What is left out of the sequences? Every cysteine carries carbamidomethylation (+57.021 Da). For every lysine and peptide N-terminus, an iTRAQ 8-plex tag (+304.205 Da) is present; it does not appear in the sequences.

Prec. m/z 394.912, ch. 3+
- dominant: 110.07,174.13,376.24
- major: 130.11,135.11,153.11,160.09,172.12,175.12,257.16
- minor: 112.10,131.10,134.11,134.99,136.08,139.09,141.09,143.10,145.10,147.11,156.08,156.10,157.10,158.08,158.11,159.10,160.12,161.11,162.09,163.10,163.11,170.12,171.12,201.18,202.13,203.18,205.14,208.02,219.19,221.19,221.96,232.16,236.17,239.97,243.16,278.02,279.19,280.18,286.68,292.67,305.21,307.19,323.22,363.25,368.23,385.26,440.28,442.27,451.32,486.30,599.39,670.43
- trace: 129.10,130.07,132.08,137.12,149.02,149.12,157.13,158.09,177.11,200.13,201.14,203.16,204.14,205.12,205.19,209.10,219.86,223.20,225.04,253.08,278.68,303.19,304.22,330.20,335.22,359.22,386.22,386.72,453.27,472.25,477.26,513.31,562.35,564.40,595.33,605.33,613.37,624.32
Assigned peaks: {"immonium H": 110.07, "y1-NH3": 158.09, "y1": 175.12, "b2^2+": 257.16, "b3^2+": 292.67, "y3-NH3": 368.23, "b1": 376.24, "y3": 385.26, "y4": 486.30, "b2": 513.31, "y5": 599.39, "y6": 670.43}
Proposed peptides:
1) AHAITPLR (very strong, 98%)
Formula: C46[13C]7H91N16[15N]O13; Monoisotopic mass: 1181.7187 Da; Matched intensity: 27%; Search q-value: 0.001; Measured neutral mass: 1181.714 Da

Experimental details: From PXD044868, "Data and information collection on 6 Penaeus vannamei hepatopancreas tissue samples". Sample species: Penaeus vannamei. The sample: material: hepatopancreas; treatment: white spot syndrome virus infection; time: 12 h post infection. The proteins had been digested by trypsin. MS instrument: Q Exactive HF.